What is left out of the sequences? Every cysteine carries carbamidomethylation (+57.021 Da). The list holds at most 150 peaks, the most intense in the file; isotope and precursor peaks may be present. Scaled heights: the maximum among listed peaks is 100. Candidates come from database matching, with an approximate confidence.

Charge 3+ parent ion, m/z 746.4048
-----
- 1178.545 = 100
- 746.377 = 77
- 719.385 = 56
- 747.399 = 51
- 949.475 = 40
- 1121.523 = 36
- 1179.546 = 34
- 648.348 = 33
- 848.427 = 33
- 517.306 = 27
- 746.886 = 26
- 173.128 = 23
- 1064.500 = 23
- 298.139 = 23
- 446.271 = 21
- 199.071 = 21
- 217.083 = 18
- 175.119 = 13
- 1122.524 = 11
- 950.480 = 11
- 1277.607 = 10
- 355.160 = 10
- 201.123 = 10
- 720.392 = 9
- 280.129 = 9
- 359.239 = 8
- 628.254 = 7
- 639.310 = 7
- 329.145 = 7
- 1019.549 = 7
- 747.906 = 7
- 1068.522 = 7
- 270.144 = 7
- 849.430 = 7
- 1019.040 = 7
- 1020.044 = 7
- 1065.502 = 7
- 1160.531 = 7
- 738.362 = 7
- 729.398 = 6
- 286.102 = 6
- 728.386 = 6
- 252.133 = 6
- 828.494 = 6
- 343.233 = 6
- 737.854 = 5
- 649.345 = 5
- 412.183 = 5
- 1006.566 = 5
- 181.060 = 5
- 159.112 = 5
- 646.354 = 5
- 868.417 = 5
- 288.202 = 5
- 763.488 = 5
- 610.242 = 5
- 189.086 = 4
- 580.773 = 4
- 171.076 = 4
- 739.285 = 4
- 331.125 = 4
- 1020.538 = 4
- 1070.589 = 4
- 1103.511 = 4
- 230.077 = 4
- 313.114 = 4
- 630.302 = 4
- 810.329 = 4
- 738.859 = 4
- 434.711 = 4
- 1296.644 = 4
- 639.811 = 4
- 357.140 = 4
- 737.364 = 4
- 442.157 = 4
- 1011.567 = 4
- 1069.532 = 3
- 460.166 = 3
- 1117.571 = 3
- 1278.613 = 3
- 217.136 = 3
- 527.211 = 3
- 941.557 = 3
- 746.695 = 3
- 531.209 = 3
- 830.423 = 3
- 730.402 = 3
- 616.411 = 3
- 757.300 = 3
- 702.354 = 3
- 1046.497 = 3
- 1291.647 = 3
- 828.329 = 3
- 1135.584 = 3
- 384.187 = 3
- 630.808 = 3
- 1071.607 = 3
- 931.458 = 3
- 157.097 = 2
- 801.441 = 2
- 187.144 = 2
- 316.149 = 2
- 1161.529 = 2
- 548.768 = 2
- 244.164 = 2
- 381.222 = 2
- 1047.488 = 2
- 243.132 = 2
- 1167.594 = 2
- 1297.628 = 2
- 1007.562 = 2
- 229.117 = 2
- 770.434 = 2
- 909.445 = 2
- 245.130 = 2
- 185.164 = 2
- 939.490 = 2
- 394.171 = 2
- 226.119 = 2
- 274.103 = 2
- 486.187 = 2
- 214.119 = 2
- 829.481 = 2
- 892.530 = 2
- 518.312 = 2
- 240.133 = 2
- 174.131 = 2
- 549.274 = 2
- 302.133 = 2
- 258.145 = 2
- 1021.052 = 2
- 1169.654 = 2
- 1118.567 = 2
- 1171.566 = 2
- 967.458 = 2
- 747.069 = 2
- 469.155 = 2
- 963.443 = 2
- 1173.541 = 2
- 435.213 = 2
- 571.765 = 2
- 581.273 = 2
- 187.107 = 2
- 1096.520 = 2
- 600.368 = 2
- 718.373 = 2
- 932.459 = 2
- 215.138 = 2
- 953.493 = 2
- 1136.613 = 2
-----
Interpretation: SLPQREDLEVELVEEKPVK (fairly confident)
PTMs: none
Formula: C98H165N25O34
Monoisotopic mass: 2236.1951 Da
Mass error: -1.1 ppm
Bonds covered: 9 of 18
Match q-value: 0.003
Observed mass: 2236.193 Da
Peak identities: 173.128 is a2 | 174.131 is a2+i | 201.123 is b2 | 343.233 is y3 | 600.368 is y5 | 729.398 is y6 | 730.402 is y6+i | 828.494 is y7 | 939.490 is b8 | 941.557 is y8 | 1019.040 is y17(2+) | 1019.549 is y17(2+)+i | 1020.044 is y17(2+)+2i | 1020.538 is y17(2+)+3i | 1068.522 is b9 | 1069.532 is b9+i | 1070.589 is y9 | 1167.594 is b10 | 1169.654 is y10 | 1296.644 is b11
Apparently also in the isolation window: ESVGGDTEAMASALR (2+, m/z 747.35): 175.119 is y1 | 217.083 is b2 | 288.202 is y2 | 316.149 is b3 | 359.239 is y3 | 446.271 is y4 | 517.306 is y5 | 648.348 is y6 | 719.385 is y7 | 848.427 is y8 | 949.475 is y9 | 1064.500 is y10 | 1121.523 is y11 | 1178.545 is y12 | 1277.607 is y13

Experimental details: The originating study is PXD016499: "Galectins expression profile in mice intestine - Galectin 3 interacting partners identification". Biological source: Mus musculus. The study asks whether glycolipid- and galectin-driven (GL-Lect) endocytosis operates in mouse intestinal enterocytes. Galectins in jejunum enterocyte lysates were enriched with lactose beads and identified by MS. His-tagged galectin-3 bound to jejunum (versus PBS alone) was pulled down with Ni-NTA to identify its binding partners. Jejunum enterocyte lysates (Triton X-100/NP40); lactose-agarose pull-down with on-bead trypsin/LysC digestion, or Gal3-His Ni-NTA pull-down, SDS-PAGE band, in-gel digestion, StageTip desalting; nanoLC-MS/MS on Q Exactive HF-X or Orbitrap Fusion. The sample: strain: C57BL/6; material: jejunum enterocytes. Protease for the digest: trypsin. Fragmentation: HCD.